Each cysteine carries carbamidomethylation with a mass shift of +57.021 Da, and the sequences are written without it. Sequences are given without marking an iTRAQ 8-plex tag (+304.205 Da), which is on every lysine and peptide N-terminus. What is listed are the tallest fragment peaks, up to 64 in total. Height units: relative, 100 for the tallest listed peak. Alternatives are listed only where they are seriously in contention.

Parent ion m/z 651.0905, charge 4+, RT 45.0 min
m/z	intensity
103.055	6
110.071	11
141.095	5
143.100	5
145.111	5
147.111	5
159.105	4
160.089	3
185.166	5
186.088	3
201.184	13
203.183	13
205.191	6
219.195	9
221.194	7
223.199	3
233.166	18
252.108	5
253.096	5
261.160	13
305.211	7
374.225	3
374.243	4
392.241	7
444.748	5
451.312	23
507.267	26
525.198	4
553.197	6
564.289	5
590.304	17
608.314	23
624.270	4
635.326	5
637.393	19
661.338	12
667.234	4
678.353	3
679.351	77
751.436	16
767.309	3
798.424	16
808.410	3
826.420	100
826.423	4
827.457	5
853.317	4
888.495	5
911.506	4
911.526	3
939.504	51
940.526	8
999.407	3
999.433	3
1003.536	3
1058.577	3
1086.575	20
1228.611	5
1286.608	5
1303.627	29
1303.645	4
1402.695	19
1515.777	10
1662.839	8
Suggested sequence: SDTAFLFLVGQDDHNWK (very strong)
Modifications: only the fixed ones
Theoretical neutral mass: 2600.3485 Da
Neutral mass: 2600.333 Da
Order not fixed by the main ion series: G10-D13
What each peak is:
110.071,imm H
186.088,int. GQ
252.108,int. HN
261.160,int. FL
305.211,whole tag
374.243,int. LFL
392.241,b(1)
444.748,y(4)²⁺
451.312,y(1)
507.267,b(2)
590.304,b(3)-H2O
608.314,b(3)
637.393,y(2)
661.338,b(4)-H2O
679.351,b(4)
751.436,y(3)
798.424,a(5)
808.410,b(5)-H2O
826.423,b(5)
888.495,y(4)
911.506,a(6)
939.504,b(6)
1058.577,a(7)
1086.575,b(7)
1286.608,y(8)-NH3
1303.627,y(8)
1402.695,y(9)
1515.777,y(10)
1662.839,y(11)

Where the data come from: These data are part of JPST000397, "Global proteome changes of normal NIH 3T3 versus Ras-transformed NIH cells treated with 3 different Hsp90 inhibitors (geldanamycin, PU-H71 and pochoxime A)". This one is from Mus musculus. Conditions of this sample: material: cultured fibroblast cells; time: 24 h treatment; medium: DMEM with 10% fetal bovine serum; mixed in run: normal NIH-3T3 and Ras-transformed NIH-3T3 cells treated with vehicle (DMSO), geldanamycin, PU-H71 or pochoxime A. The peptides come from proteins digested with trypsin. Instrument | TripleTOF 5600.